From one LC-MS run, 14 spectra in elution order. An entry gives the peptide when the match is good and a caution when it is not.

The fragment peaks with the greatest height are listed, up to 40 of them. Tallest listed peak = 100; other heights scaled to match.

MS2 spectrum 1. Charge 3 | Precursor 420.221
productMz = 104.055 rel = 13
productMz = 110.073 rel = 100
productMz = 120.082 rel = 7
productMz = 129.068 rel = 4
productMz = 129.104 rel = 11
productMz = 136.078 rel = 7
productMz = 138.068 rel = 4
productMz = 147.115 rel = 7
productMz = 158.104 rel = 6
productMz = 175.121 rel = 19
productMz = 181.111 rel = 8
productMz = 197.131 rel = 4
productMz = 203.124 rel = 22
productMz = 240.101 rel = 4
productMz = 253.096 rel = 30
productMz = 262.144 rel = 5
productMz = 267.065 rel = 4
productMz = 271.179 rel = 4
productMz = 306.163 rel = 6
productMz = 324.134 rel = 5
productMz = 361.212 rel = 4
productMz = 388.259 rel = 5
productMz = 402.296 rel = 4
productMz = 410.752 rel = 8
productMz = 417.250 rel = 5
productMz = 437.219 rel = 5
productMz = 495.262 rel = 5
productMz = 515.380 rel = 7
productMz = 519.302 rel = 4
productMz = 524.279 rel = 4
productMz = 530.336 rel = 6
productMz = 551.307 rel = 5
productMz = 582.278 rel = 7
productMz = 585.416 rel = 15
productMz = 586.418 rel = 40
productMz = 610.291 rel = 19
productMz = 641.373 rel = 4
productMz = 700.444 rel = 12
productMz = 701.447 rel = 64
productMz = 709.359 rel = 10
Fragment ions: 120.082 [imm(F)], 129.104 [y1-H2O], 136.078 [imm(Y)], 147.115 [y1], 181.111 [y3++], 262.144 [y2], 361.212 [y3], 524.279 [y4]
Hits: {"AKDFATTYVDK": "very likely, 90%"}
Matched intensity: 11%
Looks chimeric with: HDAIILR [z=2] - 175.121 [y1], 253.096 [b2], 324.134 [b3], 437.219 [b4], 585.416 [y5], 700.444 [y6]

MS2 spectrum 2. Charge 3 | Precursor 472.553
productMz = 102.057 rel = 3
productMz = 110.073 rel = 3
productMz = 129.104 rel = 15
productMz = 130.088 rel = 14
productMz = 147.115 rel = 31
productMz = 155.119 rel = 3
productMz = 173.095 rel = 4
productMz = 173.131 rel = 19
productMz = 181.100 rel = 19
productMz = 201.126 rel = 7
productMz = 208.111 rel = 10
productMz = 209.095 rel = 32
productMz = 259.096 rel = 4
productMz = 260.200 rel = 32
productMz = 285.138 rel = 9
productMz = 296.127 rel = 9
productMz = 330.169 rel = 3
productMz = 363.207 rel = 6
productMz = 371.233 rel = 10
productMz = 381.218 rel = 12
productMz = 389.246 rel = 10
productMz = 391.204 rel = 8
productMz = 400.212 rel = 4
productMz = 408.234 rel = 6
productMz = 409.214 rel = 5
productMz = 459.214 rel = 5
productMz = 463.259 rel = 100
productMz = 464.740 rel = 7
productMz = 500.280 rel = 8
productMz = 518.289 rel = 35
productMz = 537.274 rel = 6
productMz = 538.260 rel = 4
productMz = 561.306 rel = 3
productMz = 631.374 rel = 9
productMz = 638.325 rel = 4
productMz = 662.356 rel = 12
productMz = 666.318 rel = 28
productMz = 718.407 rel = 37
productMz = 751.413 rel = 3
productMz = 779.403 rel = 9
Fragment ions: 110.073 [imm(H)], 173.095 [a2]
Hits: {"AETDDVNHMLDR": "toss-up, 60%"}

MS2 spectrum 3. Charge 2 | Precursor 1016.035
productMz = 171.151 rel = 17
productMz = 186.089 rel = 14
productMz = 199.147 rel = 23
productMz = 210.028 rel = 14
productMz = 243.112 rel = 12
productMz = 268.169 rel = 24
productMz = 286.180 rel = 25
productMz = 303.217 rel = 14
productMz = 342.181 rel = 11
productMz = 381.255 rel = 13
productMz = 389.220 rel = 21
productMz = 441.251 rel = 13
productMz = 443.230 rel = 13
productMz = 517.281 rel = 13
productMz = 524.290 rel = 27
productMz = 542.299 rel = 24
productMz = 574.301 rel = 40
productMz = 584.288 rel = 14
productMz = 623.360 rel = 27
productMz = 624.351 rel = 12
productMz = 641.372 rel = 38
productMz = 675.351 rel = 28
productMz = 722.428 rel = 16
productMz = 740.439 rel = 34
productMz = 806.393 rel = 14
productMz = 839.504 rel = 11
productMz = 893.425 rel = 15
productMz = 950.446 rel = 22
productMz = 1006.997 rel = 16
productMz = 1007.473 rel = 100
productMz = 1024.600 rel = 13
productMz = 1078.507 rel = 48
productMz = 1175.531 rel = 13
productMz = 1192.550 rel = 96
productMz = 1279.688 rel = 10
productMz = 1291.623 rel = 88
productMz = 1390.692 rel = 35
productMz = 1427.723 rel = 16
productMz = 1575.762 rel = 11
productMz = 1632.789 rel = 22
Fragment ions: 171.151 [a2], 186.089 [internal-GQ], 199.147 [b2], 243.112 [internal-NQ], 268.169 [b3-H2O], 286.180 [b3], 342.181 [internal-GGQV], 381.255 [b4-H2O], 389.220 [y3], 441.251 [internal-QVVN], 443.230 [y4-NH3], 517.281 [y5], 574.301 [y6], 623.360 [b7-H2O], 641.372 [b7], 675.351 [y7], 722.428 [b8-H2O], 740.439 [b8], 806.393 [y8], 839.504 [b9], 893.425 [y9], 950.446 [y10], 1007.473 [y11], 1024.600 [b11], 1078.507 [y12], 1175.531 [y13-NH3], 1192.550 [y13], 1291.623 [y14], 1390.692 [y15], 1575.762 [y17], 1632.789 [y18]
Hits: {"VVSLGGQVVNAGGSMTGGANQK": "near certain, 99%"}
Matched intensity: 86%

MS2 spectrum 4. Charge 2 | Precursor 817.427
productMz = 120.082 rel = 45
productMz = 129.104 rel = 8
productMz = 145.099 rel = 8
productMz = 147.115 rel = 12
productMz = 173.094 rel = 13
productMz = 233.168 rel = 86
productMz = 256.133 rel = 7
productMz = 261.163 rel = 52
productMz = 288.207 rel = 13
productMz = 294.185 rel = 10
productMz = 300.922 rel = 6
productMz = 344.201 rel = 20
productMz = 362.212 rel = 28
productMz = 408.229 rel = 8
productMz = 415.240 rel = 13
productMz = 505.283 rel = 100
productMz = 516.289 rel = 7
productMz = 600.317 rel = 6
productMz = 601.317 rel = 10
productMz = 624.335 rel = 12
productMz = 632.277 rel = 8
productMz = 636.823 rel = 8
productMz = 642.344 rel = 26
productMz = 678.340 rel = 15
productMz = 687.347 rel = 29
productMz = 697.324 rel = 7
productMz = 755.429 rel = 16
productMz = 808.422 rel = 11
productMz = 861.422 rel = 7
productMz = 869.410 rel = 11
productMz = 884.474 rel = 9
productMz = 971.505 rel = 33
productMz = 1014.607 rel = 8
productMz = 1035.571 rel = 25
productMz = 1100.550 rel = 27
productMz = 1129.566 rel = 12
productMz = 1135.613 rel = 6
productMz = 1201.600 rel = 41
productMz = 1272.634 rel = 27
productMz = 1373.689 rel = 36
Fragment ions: 120.082 [imm(F)], 129.104 [y1-H2O], 145.099 [internal-TA-CO], 147.115 [y1], 173.094 [internal-TA], 233.168 [a2], 261.163 [b2], 294.185 [y2], 344.201 [b3-H2O], 362.212 [b3], 408.229 [y3], 415.240 [b4-H2O], 505.283 [y4], 516.289 [b5-H2O], 636.823 [y11++], 642.344 [y5], 678.340 [y12-H2O++], 687.347 [y12++], 755.429 [y6], 808.422 [parent-H2O++], 884.474 [y7], 971.505 [y8], 1100.550 [y9], 1129.566 [b10], 1201.600 [y10], 1272.634 [y11], 1373.689 [y12]
Hits: {"FLTATESEIHPNFK": "near certain, 99%"}
Matched intensity: 85%

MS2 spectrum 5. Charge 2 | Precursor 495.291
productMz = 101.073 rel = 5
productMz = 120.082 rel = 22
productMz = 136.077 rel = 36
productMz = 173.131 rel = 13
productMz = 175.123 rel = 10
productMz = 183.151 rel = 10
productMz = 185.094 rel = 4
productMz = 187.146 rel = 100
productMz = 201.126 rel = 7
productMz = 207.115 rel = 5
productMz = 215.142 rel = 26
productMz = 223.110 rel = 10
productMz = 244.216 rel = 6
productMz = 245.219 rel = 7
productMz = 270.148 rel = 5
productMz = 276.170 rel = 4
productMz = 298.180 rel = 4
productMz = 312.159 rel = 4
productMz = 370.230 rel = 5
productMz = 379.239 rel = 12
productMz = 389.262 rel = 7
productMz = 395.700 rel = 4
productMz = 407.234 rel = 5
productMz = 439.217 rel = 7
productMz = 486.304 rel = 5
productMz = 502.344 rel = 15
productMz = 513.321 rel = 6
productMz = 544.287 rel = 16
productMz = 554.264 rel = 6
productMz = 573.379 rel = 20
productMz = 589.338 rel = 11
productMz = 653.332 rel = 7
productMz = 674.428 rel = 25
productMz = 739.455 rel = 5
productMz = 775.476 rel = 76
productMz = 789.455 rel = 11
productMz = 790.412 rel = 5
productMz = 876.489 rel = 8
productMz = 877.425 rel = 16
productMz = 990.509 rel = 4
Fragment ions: 173.131 [a2], 201.126 [b2], 270.148 [b3-H2O], 589.338 [y5], 789.455 [y7], 876.489 [y8]
Hits: {"LSSLSLVDR": "very likely, 90%"}
Matched intensity: 10%
Protein: PadR family transcriptional regulator (KII88_06115, A0AB35G0A9)
Location: 98-106
Species: Leuconostoc gelidum

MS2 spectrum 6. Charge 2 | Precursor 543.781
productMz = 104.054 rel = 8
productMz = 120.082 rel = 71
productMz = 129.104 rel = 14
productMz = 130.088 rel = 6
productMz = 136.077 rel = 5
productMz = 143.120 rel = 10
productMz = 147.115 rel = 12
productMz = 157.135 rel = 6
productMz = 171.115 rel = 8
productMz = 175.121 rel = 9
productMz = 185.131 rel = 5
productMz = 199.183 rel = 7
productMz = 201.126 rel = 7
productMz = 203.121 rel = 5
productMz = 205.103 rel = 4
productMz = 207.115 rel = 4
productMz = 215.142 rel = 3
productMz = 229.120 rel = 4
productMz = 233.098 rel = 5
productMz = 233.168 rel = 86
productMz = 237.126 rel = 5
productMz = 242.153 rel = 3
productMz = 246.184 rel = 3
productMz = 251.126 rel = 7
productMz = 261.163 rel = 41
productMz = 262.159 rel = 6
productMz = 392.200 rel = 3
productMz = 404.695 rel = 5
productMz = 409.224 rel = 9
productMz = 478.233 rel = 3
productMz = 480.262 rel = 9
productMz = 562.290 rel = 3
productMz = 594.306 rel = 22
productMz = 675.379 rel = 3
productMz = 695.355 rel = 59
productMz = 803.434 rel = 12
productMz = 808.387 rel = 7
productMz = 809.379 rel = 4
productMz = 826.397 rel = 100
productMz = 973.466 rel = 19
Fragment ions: 104.054 [imm(M)], 120.082 [imm(F)], 175.121 [y1], 205.103 [internal-MT-CO], 233.098 [internal-MT], 233.168 [a2], 261.163 [b2], 404.695 [y7-H2O++], 409.224 [y3], 478.233 [y8-H2O++], 480.262 [y4], 594.306 [y5], 695.355 [y6], 808.387 [y7-H2O], 826.397 [y7], 973.466 [y8]
Hits: {"LFMTNAFSR": "near certain, 99%"}
Matched intensity: 76%

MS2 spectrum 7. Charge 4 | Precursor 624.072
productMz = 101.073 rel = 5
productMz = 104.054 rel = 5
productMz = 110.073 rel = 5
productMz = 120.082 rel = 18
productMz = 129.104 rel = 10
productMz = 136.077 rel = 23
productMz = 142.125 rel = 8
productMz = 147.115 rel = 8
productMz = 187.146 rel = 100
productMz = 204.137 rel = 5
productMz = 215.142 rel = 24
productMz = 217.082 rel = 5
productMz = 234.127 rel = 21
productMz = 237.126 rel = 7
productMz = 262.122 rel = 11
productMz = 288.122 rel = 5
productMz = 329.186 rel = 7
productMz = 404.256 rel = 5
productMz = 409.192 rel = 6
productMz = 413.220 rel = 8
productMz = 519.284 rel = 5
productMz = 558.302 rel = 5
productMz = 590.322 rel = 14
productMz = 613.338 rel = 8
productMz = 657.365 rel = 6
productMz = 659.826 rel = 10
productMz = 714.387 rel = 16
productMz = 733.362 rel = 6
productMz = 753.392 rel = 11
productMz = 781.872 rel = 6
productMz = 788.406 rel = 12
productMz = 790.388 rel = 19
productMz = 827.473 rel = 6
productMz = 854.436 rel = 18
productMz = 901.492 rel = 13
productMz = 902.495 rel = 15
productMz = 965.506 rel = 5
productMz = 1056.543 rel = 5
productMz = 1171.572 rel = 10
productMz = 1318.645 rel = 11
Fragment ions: 110.073 [imm(H)], 120.082 [imm(F)], 129.104 [y1-H2O], 136.077 [imm(Y)], 147.115 [y1], 187.146 [a2], 215.142 [b2], 217.082 [internal-TD], 288.122 [internal-TDA], 558.302 [y4], 854.436 [b15++], 965.506 [y16++]
Hits: {"ITDAYSTNHNLHNLLLDTYFK": "very likely, 90%"}
Matched intensity: 47%
Protein: 6-phosphogluconate dehydrogenase, decarboxylating (gndA, A0AB35FZZ9)
Location: 377-397
Species: Leuconostoc gelidum
Looks chimeric with: KLTNEAMLITYADSLGK [z=3] - 204.137 [y2], 404.256 [y4], 519.284 [y5], 590.322 [y6], 657.365 [b6], 788.406 [b7], 901.492 [b8]

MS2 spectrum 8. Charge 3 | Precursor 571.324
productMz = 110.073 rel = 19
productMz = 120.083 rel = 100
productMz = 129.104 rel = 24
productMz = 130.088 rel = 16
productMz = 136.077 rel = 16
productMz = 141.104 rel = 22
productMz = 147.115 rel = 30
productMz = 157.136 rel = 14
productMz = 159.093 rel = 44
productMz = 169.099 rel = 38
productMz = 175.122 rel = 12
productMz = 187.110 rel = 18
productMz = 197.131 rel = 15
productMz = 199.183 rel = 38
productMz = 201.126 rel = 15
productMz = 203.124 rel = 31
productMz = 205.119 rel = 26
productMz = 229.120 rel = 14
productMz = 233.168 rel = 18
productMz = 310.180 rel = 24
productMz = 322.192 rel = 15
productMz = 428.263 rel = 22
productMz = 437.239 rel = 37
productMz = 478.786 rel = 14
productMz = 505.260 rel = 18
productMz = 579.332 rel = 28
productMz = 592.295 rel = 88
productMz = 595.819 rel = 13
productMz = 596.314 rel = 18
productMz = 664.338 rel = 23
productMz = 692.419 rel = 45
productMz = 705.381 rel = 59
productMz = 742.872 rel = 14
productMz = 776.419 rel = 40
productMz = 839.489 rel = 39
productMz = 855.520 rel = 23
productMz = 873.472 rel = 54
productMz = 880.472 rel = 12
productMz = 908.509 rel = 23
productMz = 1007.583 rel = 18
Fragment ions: 110.073 [imm(H)], 120.083 [imm(F)], 141.104 [internal-PA-CO], 157.136 [a2], 169.099 [internal-PA], 175.122 [y1], 201.126 [internal-LS], 322.192 [b3], 437.239 [y8++], 505.260 [y4], 579.332 [b6], 592.295 [y5], 692.419 [b7], 705.381 [y6], 776.419 [y7], 839.489 [b8], 873.472 [y8], 1007.583 [b10]
Hits: {"IAHLSGIFPAISMQAR": "near certain, 99%"}
Matched intensity: 58%

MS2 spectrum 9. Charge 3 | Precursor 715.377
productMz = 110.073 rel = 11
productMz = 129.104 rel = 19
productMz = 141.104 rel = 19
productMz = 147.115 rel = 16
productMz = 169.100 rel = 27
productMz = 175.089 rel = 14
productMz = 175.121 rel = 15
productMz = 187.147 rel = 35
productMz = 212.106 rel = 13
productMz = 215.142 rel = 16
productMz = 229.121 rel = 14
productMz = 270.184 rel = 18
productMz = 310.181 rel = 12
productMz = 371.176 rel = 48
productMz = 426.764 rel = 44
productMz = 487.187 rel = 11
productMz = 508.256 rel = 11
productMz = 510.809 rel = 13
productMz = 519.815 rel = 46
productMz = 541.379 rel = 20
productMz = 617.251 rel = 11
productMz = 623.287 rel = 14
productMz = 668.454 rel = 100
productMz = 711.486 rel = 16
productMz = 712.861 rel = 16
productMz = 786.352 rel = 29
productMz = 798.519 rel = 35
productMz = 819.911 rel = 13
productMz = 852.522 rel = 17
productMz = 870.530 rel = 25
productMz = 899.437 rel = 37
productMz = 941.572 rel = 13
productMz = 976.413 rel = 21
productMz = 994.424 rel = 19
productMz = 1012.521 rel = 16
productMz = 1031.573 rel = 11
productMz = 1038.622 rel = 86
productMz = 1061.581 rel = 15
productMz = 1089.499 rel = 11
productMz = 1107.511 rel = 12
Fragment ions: 110.073 [imm(H)], 129.104 [y1-H2O], 147.115 [y1], 229.121 [b2], 541.379 [y5], 617.251 [b10++], 623.287 [b5], 711.486 [y7], 798.519 [y8]
Hits: {"IDEQHDFSNM(+15.99)LSGLPLALK": "very likely, 90%"}
Matched intensity: 17%
Protein: Glutamyl-tRNA(Gln) amidotransferase subunit A (gatA, A0AB35G2T6)
Location: 60-78
Species: Leuconostoc gelidum
Looks chimeric with: GTASTILYDAFDR [z=2] - 175.121 [y1], 508.256 [y4], 786.352 [y6], 899.437 [y7], 1012.521 [y8]

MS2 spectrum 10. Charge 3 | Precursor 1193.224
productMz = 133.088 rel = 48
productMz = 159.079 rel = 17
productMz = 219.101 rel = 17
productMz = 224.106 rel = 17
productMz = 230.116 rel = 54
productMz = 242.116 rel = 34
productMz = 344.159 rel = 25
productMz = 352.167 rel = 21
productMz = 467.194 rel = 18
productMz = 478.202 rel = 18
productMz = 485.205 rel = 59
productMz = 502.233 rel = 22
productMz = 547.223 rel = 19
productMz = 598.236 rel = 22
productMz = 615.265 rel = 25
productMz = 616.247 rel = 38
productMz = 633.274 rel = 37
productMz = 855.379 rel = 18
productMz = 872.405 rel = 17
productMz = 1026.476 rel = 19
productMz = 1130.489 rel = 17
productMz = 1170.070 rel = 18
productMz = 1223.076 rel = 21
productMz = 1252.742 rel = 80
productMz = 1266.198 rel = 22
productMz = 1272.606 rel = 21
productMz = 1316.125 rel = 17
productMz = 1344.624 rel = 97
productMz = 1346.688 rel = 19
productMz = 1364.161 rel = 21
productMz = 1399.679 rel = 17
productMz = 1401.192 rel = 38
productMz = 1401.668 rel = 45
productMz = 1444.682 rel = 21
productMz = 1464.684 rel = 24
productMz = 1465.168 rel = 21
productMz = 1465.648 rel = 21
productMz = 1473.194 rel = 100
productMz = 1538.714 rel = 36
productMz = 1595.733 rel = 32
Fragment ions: 159.079 [b2], 219.101 [y2], 230.116 [internal-TQ], 242.116 [b3-H2O], 344.159 [internal-TQN], 352.167 [internal-VHD], 478.202 [y4], 485.205 [b5-NH3], 502.233 [b5], 615.265 [b6-H2O], 616.247 [b6-NH3], 633.274 [b6], 872.405 [b9-H2O], 1130.489 [y10], 1223.076 [y21++], 1272.606 [y22++], 1316.125 [y23++], 1344.624 [y24++], 1401.192 [y25++], 1444.682 [y26++], 1464.684 [y27-NH3++], 1473.194 [y27++], 1538.714 [y28++], 1595.733 [y29++]
Hits: {"GTTQNMGSLGSVEVMNQTEIDRVHDAISEQMAE": "very likely, 90%"}
Matched intensity: 66%
Protein: LCP family protein (KII88_01235, A0AB35FXX9)
Location: 296-328
Species: Leuconostoc gelidum

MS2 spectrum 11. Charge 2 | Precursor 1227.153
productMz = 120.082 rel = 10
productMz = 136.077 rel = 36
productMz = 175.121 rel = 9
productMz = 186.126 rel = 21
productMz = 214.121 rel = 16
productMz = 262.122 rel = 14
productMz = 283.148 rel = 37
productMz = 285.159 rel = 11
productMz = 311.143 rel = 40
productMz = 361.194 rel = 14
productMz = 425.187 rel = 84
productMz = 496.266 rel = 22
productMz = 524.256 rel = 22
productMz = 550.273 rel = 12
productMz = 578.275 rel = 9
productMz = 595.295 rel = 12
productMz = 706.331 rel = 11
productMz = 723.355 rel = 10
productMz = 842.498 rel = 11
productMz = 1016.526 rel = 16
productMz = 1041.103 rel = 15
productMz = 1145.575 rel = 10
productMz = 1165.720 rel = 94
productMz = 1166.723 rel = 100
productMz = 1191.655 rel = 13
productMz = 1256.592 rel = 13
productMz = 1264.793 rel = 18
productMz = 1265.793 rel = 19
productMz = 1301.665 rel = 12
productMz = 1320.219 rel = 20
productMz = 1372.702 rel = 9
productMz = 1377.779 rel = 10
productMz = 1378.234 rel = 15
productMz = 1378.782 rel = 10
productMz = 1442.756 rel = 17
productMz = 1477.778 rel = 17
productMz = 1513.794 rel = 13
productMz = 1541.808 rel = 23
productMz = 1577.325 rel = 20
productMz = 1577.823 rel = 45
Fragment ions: 175.121 [y1], 1016.526 [y8], 1145.575 [y9], 1191.655 [b14-H2O], 1301.665 [y11], 1372.702 [y12]
Hits: {"VLDGAVAVLDGAAGVEPQTETVWR": "very likely, 90%"}
Matched intensity: 8%
Looks chimeric with: YFNVAGAAEDGSIGEDHTPETHLVPIILQAGLGQR [z=3] - 311.143 [b2], 425.187 [b3], 524.256 [b4], 595.295 [b5], 723.355 [b7], 842.498 [y8], 1165.720 [y11], 1264.793 [y12]

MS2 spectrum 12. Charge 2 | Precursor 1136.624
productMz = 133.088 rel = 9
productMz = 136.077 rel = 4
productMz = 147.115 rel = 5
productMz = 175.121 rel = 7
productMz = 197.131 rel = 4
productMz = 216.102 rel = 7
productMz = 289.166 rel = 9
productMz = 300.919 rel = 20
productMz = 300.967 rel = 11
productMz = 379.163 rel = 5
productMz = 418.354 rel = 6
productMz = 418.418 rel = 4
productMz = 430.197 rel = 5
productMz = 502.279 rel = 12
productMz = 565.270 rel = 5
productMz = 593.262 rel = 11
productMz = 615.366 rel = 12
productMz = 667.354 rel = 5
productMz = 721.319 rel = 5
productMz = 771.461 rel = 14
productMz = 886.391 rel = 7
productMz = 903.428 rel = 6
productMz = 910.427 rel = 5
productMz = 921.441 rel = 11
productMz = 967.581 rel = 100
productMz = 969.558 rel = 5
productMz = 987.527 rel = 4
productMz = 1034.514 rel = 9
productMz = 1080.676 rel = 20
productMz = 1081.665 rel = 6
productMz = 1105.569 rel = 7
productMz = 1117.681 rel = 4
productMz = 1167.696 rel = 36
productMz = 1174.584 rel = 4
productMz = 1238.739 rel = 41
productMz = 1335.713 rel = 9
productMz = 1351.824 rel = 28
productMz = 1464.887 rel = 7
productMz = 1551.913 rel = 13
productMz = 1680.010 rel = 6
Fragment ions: 136.077 [imm(Y)], 175.121 [y1], 197.131 [internal-PV], 216.102 [internal-TN], 289.166 [y2], 379.163 [internal-TNY], 430.197 [b4], 502.279 [y4], 565.270 [a5], 593.262 [b5], 615.366 [y5], 721.319 [b6], 771.461 [y7], 903.428 [b8-H2O], 921.441 [b8], 967.581 [y9], 1034.514 [b9], 1080.676 [y10], 1105.569 [b10], 1167.696 [y11], 1174.584 [b11-H2O], 1238.739 [y12], 1351.824 [y13], 1464.887 [y14], 1680.010 [y16]
Hits: {"DVTNYQSLLASLPVGVINVNR": "very likely, 90%"}
Matched intensity: 77%

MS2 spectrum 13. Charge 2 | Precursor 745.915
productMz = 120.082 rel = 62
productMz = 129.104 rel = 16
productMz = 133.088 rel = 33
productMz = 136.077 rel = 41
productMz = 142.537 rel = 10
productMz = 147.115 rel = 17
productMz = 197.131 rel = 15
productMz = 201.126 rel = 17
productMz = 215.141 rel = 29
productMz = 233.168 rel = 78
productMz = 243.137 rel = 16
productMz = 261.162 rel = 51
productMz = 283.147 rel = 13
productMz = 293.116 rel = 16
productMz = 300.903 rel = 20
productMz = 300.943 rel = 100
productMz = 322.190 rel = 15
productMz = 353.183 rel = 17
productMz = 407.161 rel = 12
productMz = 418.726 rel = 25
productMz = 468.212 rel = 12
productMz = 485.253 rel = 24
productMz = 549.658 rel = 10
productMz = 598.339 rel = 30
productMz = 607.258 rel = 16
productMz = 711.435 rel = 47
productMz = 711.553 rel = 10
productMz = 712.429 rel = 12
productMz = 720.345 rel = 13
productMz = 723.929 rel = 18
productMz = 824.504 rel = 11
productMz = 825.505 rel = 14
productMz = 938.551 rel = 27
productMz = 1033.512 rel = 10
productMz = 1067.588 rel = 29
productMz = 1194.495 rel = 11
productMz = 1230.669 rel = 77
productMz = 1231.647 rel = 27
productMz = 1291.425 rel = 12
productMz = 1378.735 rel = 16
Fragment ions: 120.082 [imm(F)], 136.077 [imm(Y)], 233.168 [a2], 261.162 [b2], 293.116 [internal-YE], 322.190 [y2], 407.161 [internal-YEN], 485.253 [y3], 598.339 [y4], 711.435 [y5], 824.504 [y6], 938.551 [y7], 1067.588 [y8], 1230.669 [y9]
Hits: {"IFYENLLLYFR": "near certain, 99%"}
Matched intensity: 51%
Protein: Integral membrane protein (KII88_08525, A0AB35G158)
Location: 23-33
Species: Leuconostoc gelidum

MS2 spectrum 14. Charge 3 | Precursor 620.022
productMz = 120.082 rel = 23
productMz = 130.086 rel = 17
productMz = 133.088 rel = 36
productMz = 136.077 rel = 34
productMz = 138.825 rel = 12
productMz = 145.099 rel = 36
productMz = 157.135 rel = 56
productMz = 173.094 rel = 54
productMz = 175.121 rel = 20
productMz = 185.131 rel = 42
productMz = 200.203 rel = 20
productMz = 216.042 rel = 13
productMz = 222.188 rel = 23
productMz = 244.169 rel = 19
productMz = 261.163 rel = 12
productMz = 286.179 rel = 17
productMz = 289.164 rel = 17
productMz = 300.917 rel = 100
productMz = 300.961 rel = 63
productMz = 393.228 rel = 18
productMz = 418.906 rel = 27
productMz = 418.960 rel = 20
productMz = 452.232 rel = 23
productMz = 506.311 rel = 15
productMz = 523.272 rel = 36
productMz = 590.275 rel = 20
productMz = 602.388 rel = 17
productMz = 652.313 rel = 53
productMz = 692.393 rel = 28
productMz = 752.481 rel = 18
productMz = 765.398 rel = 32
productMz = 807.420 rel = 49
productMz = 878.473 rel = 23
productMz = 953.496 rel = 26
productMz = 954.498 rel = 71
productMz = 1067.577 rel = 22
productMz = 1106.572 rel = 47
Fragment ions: 136.077 [imm(Y)], 157.135 [a2], 175.121 [y1], 185.131 [b2], 289.164 [y3], 452.232 [y4], 523.272 [y5], 652.313 [y6], 752.481 [b8], 765.398 [y7], 878.473 [y8], 1106.572 [y10]
Hits: {"AIVAGLNLPMLIEAYGGR": "near certain, 99%"}
Matched intensity: 35%

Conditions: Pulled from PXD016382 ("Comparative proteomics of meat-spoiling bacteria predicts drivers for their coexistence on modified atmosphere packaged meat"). Proteins were proteolysed with trypsin. These are HCD spectra acquired on Q Exactive HF-X.